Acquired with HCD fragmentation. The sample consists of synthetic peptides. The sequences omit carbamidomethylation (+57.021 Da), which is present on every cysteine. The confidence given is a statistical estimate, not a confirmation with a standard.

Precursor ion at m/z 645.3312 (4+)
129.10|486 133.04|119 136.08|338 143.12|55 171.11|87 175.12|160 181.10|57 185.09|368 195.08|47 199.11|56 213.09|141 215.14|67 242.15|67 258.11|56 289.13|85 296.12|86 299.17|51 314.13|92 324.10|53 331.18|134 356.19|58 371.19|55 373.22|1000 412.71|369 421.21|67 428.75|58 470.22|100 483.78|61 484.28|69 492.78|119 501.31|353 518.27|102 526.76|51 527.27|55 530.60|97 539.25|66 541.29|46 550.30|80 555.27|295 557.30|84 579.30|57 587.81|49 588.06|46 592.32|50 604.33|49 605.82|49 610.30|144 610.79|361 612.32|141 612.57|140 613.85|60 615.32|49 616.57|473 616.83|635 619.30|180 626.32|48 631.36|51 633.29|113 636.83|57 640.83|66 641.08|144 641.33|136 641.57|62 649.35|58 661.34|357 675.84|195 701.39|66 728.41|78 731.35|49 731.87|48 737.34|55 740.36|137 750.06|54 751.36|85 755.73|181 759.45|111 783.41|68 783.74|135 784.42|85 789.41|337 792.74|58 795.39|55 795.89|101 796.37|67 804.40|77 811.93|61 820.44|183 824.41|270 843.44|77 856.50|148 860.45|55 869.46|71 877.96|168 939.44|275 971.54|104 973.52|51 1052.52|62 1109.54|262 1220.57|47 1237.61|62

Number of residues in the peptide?
Its length is 21 residues.

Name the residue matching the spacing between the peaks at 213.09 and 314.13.
Taking the difference yields 101.04, in agreement with threonine (T), residue mass 101.05.

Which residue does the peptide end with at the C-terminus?
Arginine, R.

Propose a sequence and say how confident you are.
#1 DPTYRPLKQELQGLDYCKPTR | secure

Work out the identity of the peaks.
133.04  C(cam) immonium
136.08  Y immonium
143.12  internal-GL-CO
171.11  internal-GL
175.12  y1
181.10  internal-PT-H2O
185.09  a2
195.08  b2-H2O
199.11  internal-PT
213.09  b2
242.15  internal-LQ
258.11  internal-QE
289.13  internal-CK
296.12  b3-H2O
299.17  internal-LQG
314.13  b3
324.10  internal-YC
331.18  y5++
356.19  y3-NH3
371.19  internal-QEL
373.22  y3
412.71  y6++
470.22  y7++
501.31  y4
518.27  internal-PTYR
526.76  y8++
527.27  y8++ 13C
541.29  b9-H2O++
550.30  b9++
555.27  y9++
579.30  y14+++
610.30  y10-H2O++
610.79  y10-NH3++
616.57  y20++++
616.83  y20++++ 13C
619.30  y10++
633.29  b5
640.83  prec-H2O++++
641.08  prec-NH3++++
641.33  prec-NH3++++ 13C
649.35  y16+++
661.34  y5
675.84  y11++
728.41  internal-PTYRPL
731.35  y12-H2O++
740.36  y12++
755.73  y18+++
789.41  y19+++
795.39  y13-H2O++
795.89  y13-NH3++
804.40  y13++
811.93  b14-NH3++
820.44  b14++
824.41  y6
843.44  b7
877.96  b15++
939.44  y7
971.54  b8
973.52  y16++
1052.52  y8
1109.54  y9
1220.57  y10-NH3
1237.61  y10